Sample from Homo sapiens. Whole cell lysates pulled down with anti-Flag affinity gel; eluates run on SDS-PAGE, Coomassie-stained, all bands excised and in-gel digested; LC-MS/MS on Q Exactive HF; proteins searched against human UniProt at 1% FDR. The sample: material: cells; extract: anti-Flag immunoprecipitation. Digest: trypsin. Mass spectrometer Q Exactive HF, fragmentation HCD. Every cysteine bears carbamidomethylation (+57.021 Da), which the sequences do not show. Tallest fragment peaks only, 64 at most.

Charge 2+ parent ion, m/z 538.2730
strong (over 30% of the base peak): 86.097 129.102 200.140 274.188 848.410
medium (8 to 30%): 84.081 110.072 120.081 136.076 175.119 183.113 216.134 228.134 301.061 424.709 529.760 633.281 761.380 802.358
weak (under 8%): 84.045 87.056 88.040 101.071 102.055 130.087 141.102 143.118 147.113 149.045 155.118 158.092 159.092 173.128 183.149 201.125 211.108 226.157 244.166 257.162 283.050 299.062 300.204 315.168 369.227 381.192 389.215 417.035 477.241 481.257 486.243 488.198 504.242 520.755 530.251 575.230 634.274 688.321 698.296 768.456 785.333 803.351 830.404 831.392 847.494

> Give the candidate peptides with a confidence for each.
NLSKEDDVR
How sure: very high, 99%

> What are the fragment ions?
{"274.188": "y2+", "200.140": "a2+", "86.097": "Imm-L/I", "848.410": "y7+", "84.081": "Imm-K-NH3", "228.134": "b2+", "633.281": "y5+", "175.119": "y1+", "761.380": "y6+", "424.709": "y7++", "802.358": "b7+", "216.134": "int(SK)", "529.760": "p-NH3++", "183.113": "int(LS-H2O)", "389.215": "y3+", "504.242": "y4+", "481.257": "y8++", "84.045": "Imm-E-H2O", "315.168": "b3+", "88.040": "Imm-D", "211.108": "b2-NH3+", "87.056": "a1+", "488.198": "int(KEDD)", "381.192": "y6++", "102.055": "Imm-E", "158.092": "y1-NH3+", "201.125": "int(LS)", "785.333": "b7-NH3+", "257.162": "y2-NH3+", "831.392": "y7-NH3+", "173.128": "int(LS-CO)", "830.404": "y7-H2O+"}

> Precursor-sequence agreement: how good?
Compared with the calculated m/z (538.2726), the error amounts to +0.8 ppm.

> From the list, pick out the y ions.
y1, y2, y3, y4, y5, y6, y7 and y8.

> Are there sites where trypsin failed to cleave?
It contains 1, located after K4.

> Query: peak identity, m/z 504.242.
The ion at m/z 504.242 is y4+, corresponding to the last 4 residues (DDVR), charge 1+.